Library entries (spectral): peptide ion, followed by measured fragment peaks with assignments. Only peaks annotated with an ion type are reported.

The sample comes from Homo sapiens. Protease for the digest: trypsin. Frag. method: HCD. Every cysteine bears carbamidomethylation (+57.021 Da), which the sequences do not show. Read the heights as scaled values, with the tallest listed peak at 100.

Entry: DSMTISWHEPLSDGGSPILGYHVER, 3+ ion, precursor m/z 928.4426
104.053 22 M immonium
110.072 8 H immonium
175.119 18 y1
183.150 30 PL-CO internal
203.066 10 b2
211.144 21 PL internal
267.109 11 HE internal
304.162 12 y2
316.097 15 b3-H2O
334.106 9 b3
380.691 10 y6²⁺
403.231 11 y3
417.141 31 b4-H2O
435.153 23 b4
437.231 19 y7²⁺
530.228 18 b5-H2O
542.302 91 y9²⁺
585.820 10 y10²⁺
642.836 8 y12²⁺
703.351 17 y5
760.375 100 y6
848.945 12 y16²⁺
873.459 71 y7
922.433 9 precursor-H2O³⁺
922.780 9 precursor-NH3³⁺
958.407 8 b8
981.985 15 y18²⁺
982.491 20 y18²⁺ 13C
986.538 18 y8
1075.011 9 y19²⁺
1083.596 96 y9
1087.450 28 b9
1118.545 19 y20²⁺
1170.622 9 y10
1175.078 8 y21²⁺
1225.616 12 y22²⁺
1284.657 13 y12
1297.588 15 b11
1682.719 12 b16-H2O
1696.875 13 y16
1700.723 21 b16
Chance of being right: 99%

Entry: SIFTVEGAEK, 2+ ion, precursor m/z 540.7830
120.081 25 F immonium
129.103 2 y1-H2O
173.129 100 a2
201.124 23 b2
221.128 5 FT-CO internal
231.113 2 FT-H2O internal
249.123 6 FT internal
258.145 1 y2-H2O
276.157 3 y2
330.180 2 b3-H2O
347.193 2 y3
348.194 2 b3
387.151 2 EGAE internal
404.215 13 y4
431.231 2 b4-H2O
431.717 3 y8-H2O²⁺
515.246 2 y5-H2O
533.258 15 y5
632.326 20 y6
715.357 2 y7-H2O
733.373 27 y7
862.427 6 y8-H2O
880.443 59 y8
Chance of being right: 99%

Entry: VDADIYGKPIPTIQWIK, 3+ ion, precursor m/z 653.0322
101.072 8 Q immonium
129.103 81 y1-H2O
130.087 15 y1-NH3
136.076 25 Y immonium
147.113 29 y1
159.092 18 W immonium
183.150 19 PI-CO internal
186.124 43 GK internal
187.071 7 DA internal
187.108 40 a2
201.124 18 DI-CO internal
211.144 8 PI internal
215.103 85 b2
229.119 15 DI internal
260.197 12 y2
286.139 15 b3
300.155 15 ADI internal
302.098 33 DAD internal
349.188 23 YGK internal
383.155 8 b4-H2O
401.167 28 b4
415.184 18 DADI internal
440.250 10 PTIQ internal
443.265 27 y7²⁺
446.282 16 y3
514.254 9 b5
574.337 15 y4
626.328 13 PTIQW internal
640.891 9 y11²⁺
687.421 11 y5
722.424 21 y12²⁺
739.419 7 PTIQWI internal
778.962 9 y13²⁺
788.463 15 y6
836.477 15 y14²⁺
871.993 15 y15²⁺
872.498 29 y15²⁺ 13C
885.522 86 y7
929.512 22 y16²⁺
1095.659 100 y9
Chance of being right: 99%

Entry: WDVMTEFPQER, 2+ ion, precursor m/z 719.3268
120.081 20 F immonium
158.094 9 y1-NH3
159.092 36 W immonium
175.119 40 y1
274.119 10 a2
302.114 100 b2
401.181 39 b3
529.270 59 y4
676.337 49 y5
805.385 34 y6
888.420 17 y7-H2O
906.436 81 y7
1019.462 11 y8-H2O
1037.473 65 y8
1136.548 41 y9
1251.561 17 y10
Chance of being right: 99%